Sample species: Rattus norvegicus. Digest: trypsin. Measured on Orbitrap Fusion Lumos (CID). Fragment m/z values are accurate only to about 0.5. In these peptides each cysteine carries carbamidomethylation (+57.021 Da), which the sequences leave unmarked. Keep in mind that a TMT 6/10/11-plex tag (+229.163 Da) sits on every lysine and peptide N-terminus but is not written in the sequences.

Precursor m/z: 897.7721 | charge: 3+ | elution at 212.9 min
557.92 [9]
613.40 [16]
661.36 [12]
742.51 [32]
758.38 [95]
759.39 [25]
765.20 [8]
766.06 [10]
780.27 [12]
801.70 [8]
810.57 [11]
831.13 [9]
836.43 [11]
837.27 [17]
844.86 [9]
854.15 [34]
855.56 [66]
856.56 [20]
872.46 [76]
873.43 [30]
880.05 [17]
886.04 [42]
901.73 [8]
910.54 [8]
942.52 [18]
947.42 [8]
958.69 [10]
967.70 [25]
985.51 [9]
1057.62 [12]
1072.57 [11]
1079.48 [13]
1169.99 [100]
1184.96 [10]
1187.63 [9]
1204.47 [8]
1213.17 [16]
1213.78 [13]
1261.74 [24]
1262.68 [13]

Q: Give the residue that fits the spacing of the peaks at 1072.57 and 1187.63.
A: The difference is 115.06, which corresponds to aspartate (D), residue mass 115.03.

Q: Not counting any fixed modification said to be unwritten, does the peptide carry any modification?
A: No modifications to list.

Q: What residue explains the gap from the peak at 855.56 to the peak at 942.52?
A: A gap of 86.96 fits serine (S), residue mass 87.03.

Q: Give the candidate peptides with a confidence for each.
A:
#1 AQALEISDGFDQDSLNPHGISTF	99%

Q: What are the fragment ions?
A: {"613.40": "b4", "661.36": "y6", "742.51": "b5", "758.38": "y7", "759.39": "y7 M+1", "801.70": "b13-18(2+)", "810.57": "b13(2+)", "854.15": "b14(2+)", "855.56": "b6", "856.56": "b6 M+1", "872.46": "y8", "873.43": "y8 M+1", "942.52": "b7", "958.69": "b16-18(2+)", "967.70": "b16(2+)", "985.51": "y9", "1057.62": "b8", "1072.57": "y10", "1169.99": "b20(2+)", "1187.63": "y11", "1213.17": "b21(2+)", "1261.74": "b10", "1262.68": "b10 M+1"}

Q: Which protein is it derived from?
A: Serum paraoxonase/lactonase 3 (Pon3, Q68FP2), residues 97 to 119.

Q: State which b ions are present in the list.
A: b4, b5, b6, b7, b8, b10, b13, b14, b16, b20 and b21.

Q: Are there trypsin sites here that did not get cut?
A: Missed cleavages: none.